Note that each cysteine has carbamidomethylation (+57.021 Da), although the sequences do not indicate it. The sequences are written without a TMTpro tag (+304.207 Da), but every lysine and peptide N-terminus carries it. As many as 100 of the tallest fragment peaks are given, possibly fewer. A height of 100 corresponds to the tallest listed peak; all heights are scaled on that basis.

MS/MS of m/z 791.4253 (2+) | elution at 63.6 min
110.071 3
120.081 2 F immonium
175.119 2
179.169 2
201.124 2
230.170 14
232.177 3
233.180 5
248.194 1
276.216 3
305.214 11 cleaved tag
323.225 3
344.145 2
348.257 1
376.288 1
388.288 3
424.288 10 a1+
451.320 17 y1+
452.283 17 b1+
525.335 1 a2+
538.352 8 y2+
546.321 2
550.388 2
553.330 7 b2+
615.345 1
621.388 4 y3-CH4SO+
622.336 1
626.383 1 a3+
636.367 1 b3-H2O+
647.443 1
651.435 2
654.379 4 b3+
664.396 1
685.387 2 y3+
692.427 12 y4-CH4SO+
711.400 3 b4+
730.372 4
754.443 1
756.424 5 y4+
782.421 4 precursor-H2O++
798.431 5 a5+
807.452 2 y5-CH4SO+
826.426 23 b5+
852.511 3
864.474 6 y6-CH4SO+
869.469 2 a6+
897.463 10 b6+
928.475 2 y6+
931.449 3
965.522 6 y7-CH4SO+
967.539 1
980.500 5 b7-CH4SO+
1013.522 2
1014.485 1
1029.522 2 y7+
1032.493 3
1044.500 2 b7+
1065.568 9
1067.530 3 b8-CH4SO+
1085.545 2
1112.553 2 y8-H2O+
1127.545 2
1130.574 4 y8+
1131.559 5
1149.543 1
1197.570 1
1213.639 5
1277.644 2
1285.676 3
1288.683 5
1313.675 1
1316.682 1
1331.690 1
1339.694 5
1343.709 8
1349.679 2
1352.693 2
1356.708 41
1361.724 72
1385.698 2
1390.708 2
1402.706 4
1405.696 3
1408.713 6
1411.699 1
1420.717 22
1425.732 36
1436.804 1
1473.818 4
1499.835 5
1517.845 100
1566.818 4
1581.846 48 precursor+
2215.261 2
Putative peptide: FTTGDAM[Oxidation]SK
Reliability: 99%
Modifications: oxidation on M7 | Mass error: -0.3 ppm | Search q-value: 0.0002
Another precursor seems to contribute: FYDSNTVK, 2+, precursor 791.44. Ions: y2+ 550.39, b2+ 615.35, y3+ 651.44, b3+ 730.37, y5+ 852.51, b5+ 931.45, y6+ 967.54, b6+ 1032.49, b7+ 1131.56

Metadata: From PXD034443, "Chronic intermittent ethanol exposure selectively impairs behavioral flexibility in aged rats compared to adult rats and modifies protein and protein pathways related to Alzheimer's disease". Origin (species): Rattus norvegicus. Conditions of this sample: material: hippocampus; time: young adult (8 weeks old at start); tmt mix: ethanol gavage and water gavage rats; fraction: 8. Peptides were generated by digestion with trypsin. Acquisition instrument: Q Exactive HF.